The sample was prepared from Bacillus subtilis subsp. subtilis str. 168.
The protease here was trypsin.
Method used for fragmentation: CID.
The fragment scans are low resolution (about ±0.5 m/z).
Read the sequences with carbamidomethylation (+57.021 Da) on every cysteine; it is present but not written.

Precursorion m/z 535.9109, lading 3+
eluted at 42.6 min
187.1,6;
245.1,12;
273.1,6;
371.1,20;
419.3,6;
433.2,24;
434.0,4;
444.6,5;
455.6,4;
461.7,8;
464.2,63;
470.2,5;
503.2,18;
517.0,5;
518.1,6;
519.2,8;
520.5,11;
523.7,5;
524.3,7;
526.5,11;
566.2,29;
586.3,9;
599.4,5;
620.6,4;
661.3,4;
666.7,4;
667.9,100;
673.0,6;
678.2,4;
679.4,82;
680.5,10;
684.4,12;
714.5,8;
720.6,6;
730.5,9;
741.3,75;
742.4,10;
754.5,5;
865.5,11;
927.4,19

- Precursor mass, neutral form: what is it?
  With 1.00728 as the proton mass, (m/z − 1.00728) × 3 = 1604.711 Da.

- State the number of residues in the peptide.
  Residue count: 13.

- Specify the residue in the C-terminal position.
  It is lysine (K).

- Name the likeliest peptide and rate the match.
  HVISELWGCDFDK (very high)

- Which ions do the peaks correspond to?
  679.4 b6
741.3 y6
464.2 y7++
566.2 b5
433.2 b7++
371.1 y6++
927.4 y7
684.4 y5
245.1 y2-NH3
865.5 b7
680.5 b6 isotope
742.4 y6 isotope
730.5 b12++
461.7 b8++
524.3 y4
419.3 b4-H2O
673.0 b11++
599.4 b10++
661.3 b6-H2O

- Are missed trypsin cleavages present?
  Zero missed sites.

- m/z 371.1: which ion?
  The peak at m/z 371.1 is the ion y6++, which here means the last 6 residues (GCDFDK), charge 2+.